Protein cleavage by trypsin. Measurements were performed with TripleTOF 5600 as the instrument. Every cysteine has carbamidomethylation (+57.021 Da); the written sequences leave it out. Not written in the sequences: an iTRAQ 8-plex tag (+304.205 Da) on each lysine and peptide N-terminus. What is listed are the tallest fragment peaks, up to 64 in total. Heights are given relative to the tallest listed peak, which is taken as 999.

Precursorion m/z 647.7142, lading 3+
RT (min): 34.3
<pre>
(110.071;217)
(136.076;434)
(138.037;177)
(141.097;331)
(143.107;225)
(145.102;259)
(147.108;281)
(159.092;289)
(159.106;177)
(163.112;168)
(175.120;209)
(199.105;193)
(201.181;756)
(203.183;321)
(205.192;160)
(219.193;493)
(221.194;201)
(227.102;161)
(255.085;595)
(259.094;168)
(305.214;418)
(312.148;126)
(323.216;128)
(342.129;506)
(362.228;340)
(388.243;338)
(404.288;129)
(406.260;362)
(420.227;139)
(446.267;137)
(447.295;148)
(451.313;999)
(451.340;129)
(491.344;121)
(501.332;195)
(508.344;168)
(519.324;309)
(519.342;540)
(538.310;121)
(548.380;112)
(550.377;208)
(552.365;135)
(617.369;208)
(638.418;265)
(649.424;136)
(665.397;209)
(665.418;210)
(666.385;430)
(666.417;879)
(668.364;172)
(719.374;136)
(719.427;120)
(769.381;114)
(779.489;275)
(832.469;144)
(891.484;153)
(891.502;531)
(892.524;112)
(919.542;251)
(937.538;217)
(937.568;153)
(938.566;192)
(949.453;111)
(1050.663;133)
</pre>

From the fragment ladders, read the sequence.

The neutral mass is 1940.121 Da for the 3+ precursor at m/z 647.7142.

Beginning at water plus a proton (19.018), read the y ions from the C-terminus:
y1 451.313: +432.295 = K(+304.21)
y2 550.377: +99.064 = V
y3 665.418: +115.041 = D
y5 891.502: +226.084 = possibly E + P
From the last y ion to the whole peptide (MH+): 1049.63 = residues left unassigned

The b ladder begins at 1.007 (a proton) and is read from the N-terminus:
b1 406.260: +405.253 = T with the terminal +304.21
b2 519.342: +113.082 = L/I
b3 666.417: +147.075 = F
b4 779.489: +113.072 = L/I
b6 937.568: +158.079 = possibly A + S, or G + T
b7 1050.663: +113.095 = L/I

What the steps support is TLFL<gap 158.079>L<gap 226.084>DVK; they leave the rest open. Leu and Ile weigh the same, so both are written L.

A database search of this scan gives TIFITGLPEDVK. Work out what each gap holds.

TG weighs 158.069, for the gap of 158.079.
PE weighs 226.095, for the gap of 226.084.
Its calculated mass is 1940.144 Da, and the precursor gives 1940.121.

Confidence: 99%
Peak identities:
305.214: cleaved tag
342.129: internal PED
406.260: b1
451.313: y1
491.344: a2
501.332: b2-H2O
519.342: b2
550.377: y2
638.418: a3
665.418: y3
666.417: b3
779.489: b4
891.502: y5
919.542: b6-H2O
937.568: b6
1050.663: b7